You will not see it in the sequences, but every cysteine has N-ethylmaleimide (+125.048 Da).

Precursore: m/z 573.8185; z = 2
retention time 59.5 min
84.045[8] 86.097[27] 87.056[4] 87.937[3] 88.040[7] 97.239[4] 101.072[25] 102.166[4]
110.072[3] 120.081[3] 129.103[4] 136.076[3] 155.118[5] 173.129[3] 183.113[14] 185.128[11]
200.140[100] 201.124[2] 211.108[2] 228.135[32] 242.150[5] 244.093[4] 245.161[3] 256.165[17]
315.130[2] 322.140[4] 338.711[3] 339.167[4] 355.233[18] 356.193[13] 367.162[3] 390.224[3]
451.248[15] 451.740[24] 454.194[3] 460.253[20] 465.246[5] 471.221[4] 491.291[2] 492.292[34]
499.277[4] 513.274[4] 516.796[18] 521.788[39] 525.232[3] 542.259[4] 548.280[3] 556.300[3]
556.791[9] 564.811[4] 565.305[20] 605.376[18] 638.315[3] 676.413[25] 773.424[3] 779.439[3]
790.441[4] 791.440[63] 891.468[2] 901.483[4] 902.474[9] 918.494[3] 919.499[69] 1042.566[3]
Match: NLQDALHVAR[Label:13C(6)15N(4)], probability 99%
Modified residues: a heavy SILAC label on R10; Elemental formula: C42[13C]6H81N13[15N]4O15; Monoisotopic mass: 1145.6181 Da; Mass error: +3.8 ppm; Explained intensity: 82%; Precursor neutral mass: 1145.622 Da; Order taken from the database: none
Fragment ions: 84.045 = Imm-Q-NH3; 86.097 = Imm-L/I; 87.056 = a1; 88.040 = Imm-D; 101.072 = Imm-Q; 110.072 = Imm-H; 185.128 = y1; 200.140 = a2; 211.108 = b2-NH3; 228.135 = b2; 242.150 = internal LQ; 244.093 = internal QD; 256.165 = y2; 315.130 = internal QDA; 338.711 = y6(2+); 339.167 = b3-NH3; 355.233 = y3; 356.193 = b3; 451.248 = y8-H2O(2+); 451.740 = y8-NH3(2+); 454.194 = b4-NH3; 460.253 = y8(2+); 471.221 = b4; 492.292 = y4; 516.796 = y9(2+); 525.232 = b5-NH3; 542.259 = b5; 564.811 = precursor-H2O(2+); 565.305 = precursor-NH3(2+); 605.376 = y5; 638.315 = b6-NH3; 676.413 = y6; 773.424 = y7-H2O; 791.440 = y7; 891.468 = b8; 901.483 = y8-H2O; 902.474 = y8-NH3; 919.499 = y8

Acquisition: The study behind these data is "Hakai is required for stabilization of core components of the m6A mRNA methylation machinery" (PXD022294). The sample is from Drosophila melanogaster. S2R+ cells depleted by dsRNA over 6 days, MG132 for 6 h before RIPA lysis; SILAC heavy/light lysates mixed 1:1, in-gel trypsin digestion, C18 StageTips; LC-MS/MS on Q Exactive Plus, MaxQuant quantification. Recorded for this sample: strain: S2R+; material: cells; silac mix: Hakai knockdown (heavy) vs lacZ control knockdown (light), forward. For digestion, trypsin was used. Fragmentation by HCD; spectra measured on Q Exactive Plus.